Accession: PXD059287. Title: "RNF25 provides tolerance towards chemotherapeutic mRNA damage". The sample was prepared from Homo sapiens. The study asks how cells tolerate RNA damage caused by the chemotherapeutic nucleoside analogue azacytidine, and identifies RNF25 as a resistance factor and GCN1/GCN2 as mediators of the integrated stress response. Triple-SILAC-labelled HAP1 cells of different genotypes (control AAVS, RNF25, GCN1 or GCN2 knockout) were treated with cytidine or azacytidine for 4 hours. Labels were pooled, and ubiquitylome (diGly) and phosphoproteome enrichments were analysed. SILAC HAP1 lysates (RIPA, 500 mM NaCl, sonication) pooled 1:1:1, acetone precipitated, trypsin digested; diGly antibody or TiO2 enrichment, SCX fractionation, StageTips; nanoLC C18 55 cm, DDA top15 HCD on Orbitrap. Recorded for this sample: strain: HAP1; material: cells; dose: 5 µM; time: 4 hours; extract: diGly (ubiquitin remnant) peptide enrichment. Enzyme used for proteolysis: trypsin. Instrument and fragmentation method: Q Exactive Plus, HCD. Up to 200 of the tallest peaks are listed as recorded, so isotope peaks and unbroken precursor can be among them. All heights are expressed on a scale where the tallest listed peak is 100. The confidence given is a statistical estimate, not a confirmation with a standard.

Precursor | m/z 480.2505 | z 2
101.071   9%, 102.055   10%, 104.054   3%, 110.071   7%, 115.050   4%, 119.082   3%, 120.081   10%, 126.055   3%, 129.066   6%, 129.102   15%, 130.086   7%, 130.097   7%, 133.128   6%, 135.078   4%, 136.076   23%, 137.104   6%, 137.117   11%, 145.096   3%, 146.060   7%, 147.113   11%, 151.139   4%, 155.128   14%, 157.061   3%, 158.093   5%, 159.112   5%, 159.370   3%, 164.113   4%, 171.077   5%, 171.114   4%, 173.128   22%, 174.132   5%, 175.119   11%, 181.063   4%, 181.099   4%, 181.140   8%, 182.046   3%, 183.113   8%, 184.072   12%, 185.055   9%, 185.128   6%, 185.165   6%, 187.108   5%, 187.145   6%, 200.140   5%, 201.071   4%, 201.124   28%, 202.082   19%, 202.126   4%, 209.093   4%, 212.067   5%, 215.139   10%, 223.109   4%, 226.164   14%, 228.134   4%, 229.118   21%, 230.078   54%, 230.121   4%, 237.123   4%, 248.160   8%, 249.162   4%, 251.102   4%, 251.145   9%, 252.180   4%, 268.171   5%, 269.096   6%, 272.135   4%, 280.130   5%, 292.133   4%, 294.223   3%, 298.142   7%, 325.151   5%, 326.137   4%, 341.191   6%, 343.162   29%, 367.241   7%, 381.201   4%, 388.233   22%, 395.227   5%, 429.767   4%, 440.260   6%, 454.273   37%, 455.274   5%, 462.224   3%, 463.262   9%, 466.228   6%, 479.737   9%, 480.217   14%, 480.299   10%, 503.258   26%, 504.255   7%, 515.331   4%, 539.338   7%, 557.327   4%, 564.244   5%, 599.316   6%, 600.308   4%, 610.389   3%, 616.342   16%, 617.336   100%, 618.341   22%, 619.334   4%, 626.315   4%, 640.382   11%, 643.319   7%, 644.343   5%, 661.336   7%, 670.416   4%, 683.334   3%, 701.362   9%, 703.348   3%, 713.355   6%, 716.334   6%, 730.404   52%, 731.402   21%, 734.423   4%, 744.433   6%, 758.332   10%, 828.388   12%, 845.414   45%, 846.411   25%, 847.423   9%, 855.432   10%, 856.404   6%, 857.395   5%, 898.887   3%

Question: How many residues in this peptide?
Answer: Peptide length = 8 residues.

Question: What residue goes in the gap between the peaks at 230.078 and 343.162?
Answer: Measured gap 113.084 versus residue mass 113.084: a match to leucine or isoleucine (L/I).

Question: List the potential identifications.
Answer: NDIYSVSR[Label:13C(6)], strong

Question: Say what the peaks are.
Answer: y5 = 617.336 | b2 = 230.078 | y4 = 454.273 | b3 = 343.162 | Imm-Y = 136.076 | y5 isotope = 618.341 | a2 = 202.082 | y2-17 = 251.145 | y1 = 181.140 | y3 = 367.241 | b2-18 = 212.067 | y2 = 268.171 | y4 isotope = 455.274 | b3-18 = 325.151 | y1-17 = 164.113 | y5-17 = 600.308 | b3-17 = 326.137

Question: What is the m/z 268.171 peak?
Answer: Identity of m/z 268.171: y2 - the last 2 residues (SR), charge 1+.

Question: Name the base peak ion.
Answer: m/z 617.336 represents y5, namely the last 5 residues (YSVSR), charge 1+.